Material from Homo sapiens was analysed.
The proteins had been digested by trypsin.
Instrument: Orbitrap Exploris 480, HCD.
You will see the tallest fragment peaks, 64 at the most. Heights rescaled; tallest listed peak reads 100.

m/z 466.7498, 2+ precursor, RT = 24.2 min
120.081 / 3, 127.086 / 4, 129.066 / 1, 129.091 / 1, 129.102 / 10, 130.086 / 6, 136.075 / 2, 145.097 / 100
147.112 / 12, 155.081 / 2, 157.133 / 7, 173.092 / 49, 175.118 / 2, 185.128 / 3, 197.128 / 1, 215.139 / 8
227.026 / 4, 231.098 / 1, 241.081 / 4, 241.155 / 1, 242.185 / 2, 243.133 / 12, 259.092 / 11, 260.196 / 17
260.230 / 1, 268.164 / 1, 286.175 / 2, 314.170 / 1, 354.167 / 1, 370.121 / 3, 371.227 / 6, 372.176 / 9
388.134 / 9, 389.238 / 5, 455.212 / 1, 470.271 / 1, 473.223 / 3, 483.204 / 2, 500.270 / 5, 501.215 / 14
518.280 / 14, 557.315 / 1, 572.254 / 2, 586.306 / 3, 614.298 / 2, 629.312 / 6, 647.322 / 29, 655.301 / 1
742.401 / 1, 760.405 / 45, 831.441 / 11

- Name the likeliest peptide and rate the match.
  TALEEEIK 99%

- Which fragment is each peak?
  y1-H2O (129.102), y1-NH3 (130.086), a2 (145.097), y1 (147.112), b2-H2O (155.081), int(AL-CO) (157.133), b2 (173.092), int(AL) (185.128), int(LE-CO) (215.139), int(EE-CO) (231.098), int(EE-H2O) (241.081), y2-H2O (242.185), int(LE) (243.133), int(EE) (259.092), y2 (260.196), b3-H2O (268.164), b3 (286.175), int(ALE) (314.170), int(LEE-H2O) (354.167), int(EEE-H2O) (370.121), y3-H2O (371.227), int(LEE) (372.176), int(EEE) (388.134), y3 (389.238), y4-H2O (500.270), int(LEEE) (501.215), y4 (518.280), y5-H2O (629.312), y5 (647.322), y6-H2O (742.401), y6 (760.405), y7 (831.441)